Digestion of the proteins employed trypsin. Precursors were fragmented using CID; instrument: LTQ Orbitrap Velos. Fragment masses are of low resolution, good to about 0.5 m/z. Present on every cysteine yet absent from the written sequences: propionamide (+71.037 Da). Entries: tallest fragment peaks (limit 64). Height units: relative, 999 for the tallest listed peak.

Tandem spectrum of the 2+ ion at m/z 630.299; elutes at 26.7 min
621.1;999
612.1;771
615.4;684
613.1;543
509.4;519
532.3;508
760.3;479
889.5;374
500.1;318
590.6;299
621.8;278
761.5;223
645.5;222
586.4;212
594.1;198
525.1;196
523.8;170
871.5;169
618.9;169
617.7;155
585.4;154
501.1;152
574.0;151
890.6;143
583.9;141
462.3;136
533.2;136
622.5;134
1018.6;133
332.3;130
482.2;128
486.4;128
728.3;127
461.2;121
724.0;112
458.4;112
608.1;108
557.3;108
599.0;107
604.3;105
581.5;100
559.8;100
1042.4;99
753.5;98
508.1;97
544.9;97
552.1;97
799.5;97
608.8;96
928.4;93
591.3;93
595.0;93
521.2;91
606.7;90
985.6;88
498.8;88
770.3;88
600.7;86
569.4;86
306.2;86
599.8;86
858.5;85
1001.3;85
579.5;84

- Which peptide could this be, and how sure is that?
  (-17.03)-QMKEDLAENAK
Reliability: secure, 99%
Other candidates: none

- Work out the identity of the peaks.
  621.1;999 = parent-H2O++
612.1;771 = n/a
615.4;684 = b5
613.1;543 = n/a
509.4;519 = y9++
532.3;508 = y5
760.3;479 = y7
889.5;374 = y8
500.1;318 = b4
590.6;299 = n/a
621.8;278 = n/a
761.5;223 = y7 13C
645.5;222 = y6
586.4;212 = n/a
594.1;198 = n/a
525.1;196 = n/a
523.8;170 = n/a
871.5;169 = n/a
618.9;169 = n/a
617.7;155 = n/a
585.4;154 = n/a
501.1;152 = n/a
574.0;151 = n/a
890.6;143 = y8 13C
583.9;141 = n/a
462.3;136 = n/a
533.2;136 = y5 13C
622.5;134 = n/a
1018.6;133 = n/a
332.3;130 = y3
482.2;128 = b4-H2O
486.4;128 = n/a
728.3;127 = b6
461.2;121 = y4
724.0;112 = n/a
458.4;112 = n/a
608.1;108 = n/a
557.3;108 = n/a
599.0;107 = n/a
604.3;105 = n/a
581.5;100 = n/a
559.8;100 = n/a
1042.4;99 = b9
753.5;98 = n/a
508.1;97 = n/a
544.9;97 = n/a
552.1;97 = n/a
799.5;97 = b7
608.8;96 = n/a
928.4;93 = b8
591.3;93 = n/a
595.0;93 = n/a
521.2;91 = n/a
606.7;90 = n/a
985.6;88 = n/a
498.8;88 = n/a
770.3;88 = n/a
600.7;86 = n/a
569.4;86 = n/a
306.2;86 = n/a
599.8;86 = n/a
858.5;85 = n/a
1001.3;85 = n/a
579.5;84 = n/a

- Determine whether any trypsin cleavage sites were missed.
  1 left uncut: after K3.

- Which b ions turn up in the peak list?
  b4, b5, b6, b7, b8 and b9.

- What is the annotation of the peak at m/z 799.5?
  m/z 799.5: b7, the first 7 residues (QMKEDLA), charge 1+.